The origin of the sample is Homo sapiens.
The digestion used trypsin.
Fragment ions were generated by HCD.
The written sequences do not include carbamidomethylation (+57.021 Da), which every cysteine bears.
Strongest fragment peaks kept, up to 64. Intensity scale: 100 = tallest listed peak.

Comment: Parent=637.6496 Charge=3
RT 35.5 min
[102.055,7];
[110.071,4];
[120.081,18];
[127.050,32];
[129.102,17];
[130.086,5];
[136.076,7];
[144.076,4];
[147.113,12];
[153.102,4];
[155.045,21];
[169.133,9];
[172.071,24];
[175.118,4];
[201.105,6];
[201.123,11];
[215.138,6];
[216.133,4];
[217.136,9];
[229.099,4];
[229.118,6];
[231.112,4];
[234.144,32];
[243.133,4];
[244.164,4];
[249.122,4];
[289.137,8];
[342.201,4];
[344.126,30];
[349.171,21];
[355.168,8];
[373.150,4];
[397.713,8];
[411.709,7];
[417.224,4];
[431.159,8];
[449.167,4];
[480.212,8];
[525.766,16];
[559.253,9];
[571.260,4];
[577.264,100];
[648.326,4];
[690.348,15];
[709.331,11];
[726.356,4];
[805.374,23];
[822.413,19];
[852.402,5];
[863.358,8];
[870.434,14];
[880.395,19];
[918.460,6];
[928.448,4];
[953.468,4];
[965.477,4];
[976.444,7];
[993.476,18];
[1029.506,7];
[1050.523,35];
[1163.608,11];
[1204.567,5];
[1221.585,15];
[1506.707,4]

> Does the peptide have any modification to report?
Nope.

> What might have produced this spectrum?
* GNPYRYELIDIPMDSK | very high

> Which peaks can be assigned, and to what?
imm E 102.055 | y1-H2O+ 129.102 | y1-NH3+ 130.086 | imm Y 136.076 | a2+ 144.076 | y1+ 147.113 | b2-NH3+ 155.045 | b2+ 172.071 | internal-PM-CO 201.105 | internal-ID-CO 201.123 | internal-EL-CO 215.138 | y2-H2O+ 216.133 | internal-PM 229.099 | internal-ID 229.118 | y2+ 234.144 | internal-EL 243.133 | y5++ 289.137 | internal-LID 342.201 | internal-PMD 344.126 | y3+ 349.171 | internal-PYR 417.224 | internal-PMDS 431.159 | y4+ 480.212 | y5-H2O+ 559.253 | b5-NH3+ 571.260 | y5+ 577.264 | y6+ 690.348 | internal-PYRYE 709.331 | y7+ 805.374 | internal-PYRYEL 822.413 | a7+ 852.402 | y14++ 870.434 | b7+ 880.395 | y8+ 918.460 | a8+ 965.477 | b8-NH3+ 976.444 | b8+ 993.476 | b10-NH3+ 1204.567 | b10+ 1221.585

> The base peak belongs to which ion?
It is y5+ at m/z 577.264: the last 5 residues (PMDSK), charge 1+.

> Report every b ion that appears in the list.
b2, b7, b8 and b10.